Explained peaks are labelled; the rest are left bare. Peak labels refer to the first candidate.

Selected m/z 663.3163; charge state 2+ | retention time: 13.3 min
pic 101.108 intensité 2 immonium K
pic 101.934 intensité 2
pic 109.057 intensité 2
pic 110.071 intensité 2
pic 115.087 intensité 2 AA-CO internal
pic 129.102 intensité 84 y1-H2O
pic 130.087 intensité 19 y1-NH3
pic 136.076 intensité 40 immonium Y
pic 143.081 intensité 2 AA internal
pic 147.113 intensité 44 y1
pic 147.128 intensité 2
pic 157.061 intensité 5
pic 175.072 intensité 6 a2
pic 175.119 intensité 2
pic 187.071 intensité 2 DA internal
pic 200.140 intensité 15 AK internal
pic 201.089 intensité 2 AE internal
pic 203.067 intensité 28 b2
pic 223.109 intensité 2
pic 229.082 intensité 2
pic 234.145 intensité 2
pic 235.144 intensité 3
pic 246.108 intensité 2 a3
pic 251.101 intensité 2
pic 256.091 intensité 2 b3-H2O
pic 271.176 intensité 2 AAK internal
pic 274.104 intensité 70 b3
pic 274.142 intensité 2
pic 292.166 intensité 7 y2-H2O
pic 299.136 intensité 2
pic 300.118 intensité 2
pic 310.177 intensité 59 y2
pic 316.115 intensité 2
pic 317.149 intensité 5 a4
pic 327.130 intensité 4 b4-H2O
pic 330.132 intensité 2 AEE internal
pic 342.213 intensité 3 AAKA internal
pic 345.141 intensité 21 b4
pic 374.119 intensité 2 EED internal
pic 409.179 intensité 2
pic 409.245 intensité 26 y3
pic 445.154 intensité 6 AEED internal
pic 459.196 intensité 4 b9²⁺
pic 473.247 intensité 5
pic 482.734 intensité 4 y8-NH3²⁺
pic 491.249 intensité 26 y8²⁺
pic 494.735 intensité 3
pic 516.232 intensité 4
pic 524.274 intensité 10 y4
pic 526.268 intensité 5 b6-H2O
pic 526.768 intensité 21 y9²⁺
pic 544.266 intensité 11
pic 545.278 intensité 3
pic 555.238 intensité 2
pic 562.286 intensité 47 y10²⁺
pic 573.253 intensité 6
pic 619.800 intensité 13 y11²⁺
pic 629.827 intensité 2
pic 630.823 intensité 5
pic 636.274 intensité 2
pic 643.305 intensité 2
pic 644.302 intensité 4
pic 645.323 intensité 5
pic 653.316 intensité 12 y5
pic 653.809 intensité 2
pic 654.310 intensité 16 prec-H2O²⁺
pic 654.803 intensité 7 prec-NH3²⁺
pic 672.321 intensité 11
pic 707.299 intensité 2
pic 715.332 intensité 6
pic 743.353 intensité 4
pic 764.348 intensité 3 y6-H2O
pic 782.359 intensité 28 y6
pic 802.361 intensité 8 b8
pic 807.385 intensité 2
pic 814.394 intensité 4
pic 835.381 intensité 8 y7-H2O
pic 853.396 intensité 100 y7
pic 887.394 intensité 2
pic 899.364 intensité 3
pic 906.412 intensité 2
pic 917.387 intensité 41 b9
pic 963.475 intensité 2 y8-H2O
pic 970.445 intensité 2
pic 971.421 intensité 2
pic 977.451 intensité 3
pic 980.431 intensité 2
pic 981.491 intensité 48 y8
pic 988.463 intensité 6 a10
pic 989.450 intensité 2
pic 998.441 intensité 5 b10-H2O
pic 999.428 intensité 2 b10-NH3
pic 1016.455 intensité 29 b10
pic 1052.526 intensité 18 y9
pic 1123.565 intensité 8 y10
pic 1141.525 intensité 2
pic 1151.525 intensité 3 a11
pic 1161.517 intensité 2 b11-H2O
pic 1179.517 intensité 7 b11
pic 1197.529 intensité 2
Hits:
* SDAAKAEEDVYK | 99%
Precursor mass error: +2.5 ppm
Matched intensity: 87%
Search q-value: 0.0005
Measured neutral mass: 1324.618 Da
Order not fixed by the main ion series: none

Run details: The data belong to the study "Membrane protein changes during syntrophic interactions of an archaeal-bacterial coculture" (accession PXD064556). Species in the dataset: Nitratidesulfovibrio vulgaris str. Hildenborough and Methanococcus maripaludis S2. Experimental condition: treatment: monoculture; material: whole cells; medium: CCMA medium, anaerobic, 37 °C; time: stationary phase. Proteins were cut into peptides with trypsin. Fragment spectra were generated by HCD and measured on Orbitrap Exploris 480.